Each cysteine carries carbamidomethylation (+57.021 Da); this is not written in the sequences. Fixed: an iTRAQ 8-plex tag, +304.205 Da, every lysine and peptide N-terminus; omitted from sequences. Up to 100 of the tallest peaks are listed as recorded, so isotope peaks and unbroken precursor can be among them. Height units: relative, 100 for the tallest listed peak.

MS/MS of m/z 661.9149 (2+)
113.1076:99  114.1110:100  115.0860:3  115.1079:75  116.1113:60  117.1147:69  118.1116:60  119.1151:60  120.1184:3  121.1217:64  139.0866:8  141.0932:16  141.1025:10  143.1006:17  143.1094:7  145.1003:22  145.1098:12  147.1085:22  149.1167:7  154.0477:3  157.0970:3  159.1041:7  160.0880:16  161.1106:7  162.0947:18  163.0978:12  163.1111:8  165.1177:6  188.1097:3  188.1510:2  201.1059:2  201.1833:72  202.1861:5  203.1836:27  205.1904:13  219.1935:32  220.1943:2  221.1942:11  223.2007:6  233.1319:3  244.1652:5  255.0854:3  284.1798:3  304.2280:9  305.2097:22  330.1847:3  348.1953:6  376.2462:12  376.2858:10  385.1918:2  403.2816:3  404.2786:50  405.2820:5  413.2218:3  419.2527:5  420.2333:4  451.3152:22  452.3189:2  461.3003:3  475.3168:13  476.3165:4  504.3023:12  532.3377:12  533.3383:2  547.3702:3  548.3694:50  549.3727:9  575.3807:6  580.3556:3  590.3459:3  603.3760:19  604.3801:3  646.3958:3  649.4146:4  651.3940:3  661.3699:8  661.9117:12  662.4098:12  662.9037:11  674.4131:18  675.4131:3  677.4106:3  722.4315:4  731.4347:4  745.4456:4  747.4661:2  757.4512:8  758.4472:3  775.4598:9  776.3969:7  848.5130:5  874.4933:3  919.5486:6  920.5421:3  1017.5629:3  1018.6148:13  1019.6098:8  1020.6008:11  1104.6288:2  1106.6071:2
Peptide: VAGAATPK
Certainty: 99%
Alternatives: none
Molecular formula: C45[13C]14H103N15[15N]2O16 | Mass error: -2.0 ppm | Bonds covered: 7 of 7 | Protein match: Histone H1.3 (H1-3, P16402) | Protein's organism: Homo sapiens | Observed mass: 1321.815 Da | Order taken from the database: none
Peak identities: 113.1076 = reporter; 114.1110 = reporter; 115.1079 = reporter; 116.1113 = reporter; 117.1147 = reporter; 118.1116 = reporter; 119.1151 = reporter; 120.1184 = reporter; 121.1217 = reporter; 305.2097 = whole tag; 376.2858 = a1; 404.2786 = b1; 405.2820 = b1+i; 451.3152 = y1; 452.3189 = y1+i; 475.3168 = b2; 476.3165 = b2+i; 532.3377 = b3; 533.3383 = b3+i; 548.3694 = y2; 549.3727 = y2+i; 575.3807 = a4; 603.3760 = b4; 604.3801 = b4+i; 649.4146 = y3; 661.9117 = parent^2; 662.4098 = parent^2+i; 674.4131 = b5; 675.4131 = b5+i; 747.4661 = a6; 757.4512 = b6-H2O; 775.4598 = b6; 848.5130 = y6; 919.5486 = y7

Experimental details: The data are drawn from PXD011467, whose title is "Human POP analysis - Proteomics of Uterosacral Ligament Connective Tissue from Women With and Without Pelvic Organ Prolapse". Biological source: Homo sapiens. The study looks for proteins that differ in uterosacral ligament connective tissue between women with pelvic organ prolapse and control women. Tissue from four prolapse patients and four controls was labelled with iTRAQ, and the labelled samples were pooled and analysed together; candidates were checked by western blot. Cleavage enzyme: trypsin. MS instrument: Q Exactive.